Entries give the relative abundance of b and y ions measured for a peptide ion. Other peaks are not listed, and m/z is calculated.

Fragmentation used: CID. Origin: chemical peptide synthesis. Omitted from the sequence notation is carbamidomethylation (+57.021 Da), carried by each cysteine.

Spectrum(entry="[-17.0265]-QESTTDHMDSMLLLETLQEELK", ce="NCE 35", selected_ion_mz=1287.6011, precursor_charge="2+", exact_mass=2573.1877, peakList=[(389.239, 20, "y3"), (429.162, 10, "b4"), (518.282, 100, "y4"), (623.721, 10, "b11^2"), (645.236, 20, "b6"), (646.341, 150, "y5"), (680.263, 50, "b12^2"), (730.407, 30, "y12^2"), (736.805, 50, "b13^2"), (759.425, 160, "y6"), (782.295, 470, "b7"), (793.347, 50, "b14^2"), (831.437, 10, "y14^2"), (857.869, 40, "b15^2"), (860.472, 580, "y7"), (896.957, 20, "y15^2"), (908.392, 30, "b16^2"), (913.336, 300, "b8"), (964.934, 10, "b17^2"), (965.487, 410, "y16^2"), (989.515, 760, "y8"), (1023.000, 30, "y17^2"), (1028.363, 710, "b9"), (1073.524, 60, "y18^2"), (1093.485, 80, "b19^2"), (1102.599, 1000, "y9"), (1115.395, 240, "b10"), (1124.048, 40, "y19^2"), (1158.006, 40, "b20^2"), (1167.564, 250, "y20^2"), (1214.548, 30, "b21^2"), (1215.683, 760, "y10"), (1232.085, 30, "y21^2"), (1246.435, 310, "b11"), (1328.767, 440, "y11"), (1359.519, 940, "b12"), (1459.808, 200, "y12"), (1472.603, 940, "b13"), (1546.840, 550, "y13"), (1585.687, 550, "b14"), (1661.867, 450, "y14"), (1714.730, 440, "b15"), (1792.907, 290, "y15"), (1815.778, 80, "b16"), (1928.862, 50, "b17"), (1929.966, 100, "y16")])

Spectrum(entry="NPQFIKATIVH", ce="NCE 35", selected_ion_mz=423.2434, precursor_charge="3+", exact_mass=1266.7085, peakList=[(156.077, 177, "y1"), (235.142, 118, "y4^2"), (255.145, 59, "y2"), (270.661, 118, "y5^2"), (334.708, 529, "y6^2"), (340.162, 59, "b3"), (368.229, 177, "y3"), (391.250, 882, "y7^2"), (400.227, 177, "b7^2"), (464.784, 1000, "y8^2"), (469.277, 235, "y4"), (487.230, 118, "b4"), (528.814, 412, "y9^2"), (540.314, 353, "y5"), (577.340, 824, "y10^2"), (600.314, 235, "b5")])

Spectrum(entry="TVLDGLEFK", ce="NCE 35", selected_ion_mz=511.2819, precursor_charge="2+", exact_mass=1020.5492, peakList=[(201.123, 270, "b2"), (294.181, 30, "y2"), (314.207, 40, "b3"), (411.224, 30, "y7^2"), (423.224, 20, "y3"), (429.234, 30, "b4"), (593.329, 60, "y5"), (599.340, 10, "b6"), (708.356, 150, "y6"), (728.383, 20, "b7"), (821.440, 1000, "y7")])

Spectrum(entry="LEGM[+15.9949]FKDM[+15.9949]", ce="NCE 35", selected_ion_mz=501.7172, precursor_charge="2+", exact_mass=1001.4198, peakList=[(166.053, 20, "y1"), (243.134, 330, "b2"), (281.080, 40, "y2"), (300.155, 40, "b3"), (352.143, 10, "y5^2"), (380.654, 70, "y6^2"), (409.175, 90, "y3"), (419.194, 20, "b7^2"), (445.175, 110, "y7^2"), (447.191, 90, "b4"), (556.244, 210, "y4"), (594.259, 20, "b5"), (703.279, 50, "y5"), (722.354, 30, "b6"), (760.300, 1000, "y6"), (837.381, 40, "b7"), (889.343, 70, "y7")])